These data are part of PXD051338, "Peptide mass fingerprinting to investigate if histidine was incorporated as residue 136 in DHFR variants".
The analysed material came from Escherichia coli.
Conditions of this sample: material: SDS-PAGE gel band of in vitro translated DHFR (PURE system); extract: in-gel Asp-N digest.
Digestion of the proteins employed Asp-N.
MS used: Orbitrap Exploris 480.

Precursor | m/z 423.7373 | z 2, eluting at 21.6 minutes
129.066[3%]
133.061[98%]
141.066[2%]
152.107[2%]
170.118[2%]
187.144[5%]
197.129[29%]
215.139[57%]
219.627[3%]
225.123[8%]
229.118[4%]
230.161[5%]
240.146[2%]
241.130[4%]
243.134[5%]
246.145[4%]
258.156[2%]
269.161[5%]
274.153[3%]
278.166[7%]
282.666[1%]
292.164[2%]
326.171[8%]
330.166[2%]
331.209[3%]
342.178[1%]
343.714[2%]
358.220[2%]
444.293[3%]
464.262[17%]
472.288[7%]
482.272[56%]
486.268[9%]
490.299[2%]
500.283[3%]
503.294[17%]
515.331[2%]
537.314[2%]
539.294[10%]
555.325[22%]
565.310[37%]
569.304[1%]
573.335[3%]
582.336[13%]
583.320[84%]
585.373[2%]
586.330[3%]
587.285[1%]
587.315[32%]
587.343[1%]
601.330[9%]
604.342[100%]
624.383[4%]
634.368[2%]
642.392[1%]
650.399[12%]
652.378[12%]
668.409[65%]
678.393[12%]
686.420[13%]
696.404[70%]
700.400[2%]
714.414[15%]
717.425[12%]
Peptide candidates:
- ELTRTLN | near certain
Modified residues: none | Theoretical neutral mass: 845.4607 Da | Precursor mass error: -0.7 ppm | Share of listed intensity explained: 68% | Backbone bonds with an ion: 6 of 6 | From protein: Large ribosomal subunit protein uL6 (rplF, P0AG57) | Position in protein: 32-38 | Protein's organism: Escherichia coli | Observed mass: 845.460 Da | Termini: one end was not made by the enzyme
Annotated peaks:
y1: 133.06
a2: 215.14
b2-H2O: 225.12
y2-NH3: 229.12
internal-TR-CO: 230.16
internal-TR-H2O: 240.15
b2: 243.13
y2: 246.15
internal-TR: 258.16
b5-H2O²⁺: 292.16
b3-H2O: 326.17
y3-NH3: 330.17
a4: 472.29
b4-H2O: 482.27
y4-NH3: 486.27
b4: 500.28
y4: 503.29
a5: 573.34
b5-H2O: 583.32
y5-H2O: 586.33
y5-NH3: 587.32
b5: 601.33
y5: 604.34
a6: 686.42
b6-H2O: 696.40
y6-NH3: 700.40
b6: 714.41
y6: 717.43